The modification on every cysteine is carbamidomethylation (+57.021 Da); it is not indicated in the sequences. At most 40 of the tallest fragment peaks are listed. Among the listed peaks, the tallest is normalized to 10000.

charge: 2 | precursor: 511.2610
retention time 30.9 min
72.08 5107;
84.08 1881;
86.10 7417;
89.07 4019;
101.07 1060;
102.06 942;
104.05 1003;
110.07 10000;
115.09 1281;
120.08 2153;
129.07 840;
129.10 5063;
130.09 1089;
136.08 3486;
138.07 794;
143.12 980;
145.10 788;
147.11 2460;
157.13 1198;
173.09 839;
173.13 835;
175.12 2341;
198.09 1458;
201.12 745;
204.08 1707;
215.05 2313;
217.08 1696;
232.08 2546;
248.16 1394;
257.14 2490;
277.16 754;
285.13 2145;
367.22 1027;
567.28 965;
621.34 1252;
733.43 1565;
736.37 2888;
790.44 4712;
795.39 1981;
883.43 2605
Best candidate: ACGPAAFVTK
Assignment confidence: 90%
Other contenders: -
Modifications: only the fixed ones | Elemental formula: C45H72N12O13S | Theoretical neutral mass: 1020.5063 Da | Error: +1.2 ppm | Explained intensity: 34% | Bonds covered: 4 of 9 | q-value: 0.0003 | Observed mass: 1020.507 Da
Peak identities: Imm-V 72.08 | Imm-K-NH3 84.08 | Imm-F 120.08 | y1-H2O 129.10 | y1-NH3 130.09 | y1 147.11 | a2 204.08 | b2 232.08 | y2 248.16 | y7²⁺ 367.22 | y7 733.43 | y8 790.44

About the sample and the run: Digestion was done with trypsin.